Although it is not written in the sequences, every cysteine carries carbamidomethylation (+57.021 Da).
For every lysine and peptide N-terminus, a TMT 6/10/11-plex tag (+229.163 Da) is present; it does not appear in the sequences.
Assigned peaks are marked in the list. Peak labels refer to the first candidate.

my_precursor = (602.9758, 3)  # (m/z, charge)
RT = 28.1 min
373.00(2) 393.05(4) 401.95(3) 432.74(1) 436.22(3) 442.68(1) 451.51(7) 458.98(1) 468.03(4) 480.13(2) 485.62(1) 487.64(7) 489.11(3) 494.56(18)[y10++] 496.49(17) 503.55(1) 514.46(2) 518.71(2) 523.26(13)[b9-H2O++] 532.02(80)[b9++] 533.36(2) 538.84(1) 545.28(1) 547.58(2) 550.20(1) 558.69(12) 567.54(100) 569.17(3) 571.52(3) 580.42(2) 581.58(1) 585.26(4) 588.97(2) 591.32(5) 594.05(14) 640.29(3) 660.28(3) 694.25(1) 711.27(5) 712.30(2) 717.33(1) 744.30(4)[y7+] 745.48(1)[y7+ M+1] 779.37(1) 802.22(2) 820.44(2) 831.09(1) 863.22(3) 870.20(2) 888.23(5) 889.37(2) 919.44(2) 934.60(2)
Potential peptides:
#1 NSSNTSVGSPSNTIGR, probability 0.90
Monoisotopic mass: 1805.9071 Da
Mass error: -0.8 ppm
Explained intensity: 32%
Bonds covered: 2 of 15
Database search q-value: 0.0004
Stretches of unproven order: N1-S6, V7-S9, P10-R16

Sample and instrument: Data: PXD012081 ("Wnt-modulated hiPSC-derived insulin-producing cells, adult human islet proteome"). The sample is from Homo sapiens. Sample conditions: run type: fraction series; material: hiPSC-derived pancreatic endocrine cells and adult pancreatic islets (mixed in TMT pool); extract: basic pH reversed-phase peptide fraction. For digestion, trypsin was used. Instrument used: Orbitrap Fusion. Fragmentation used: CID. The fragment scans are low resolution (about ±0.5 m/z).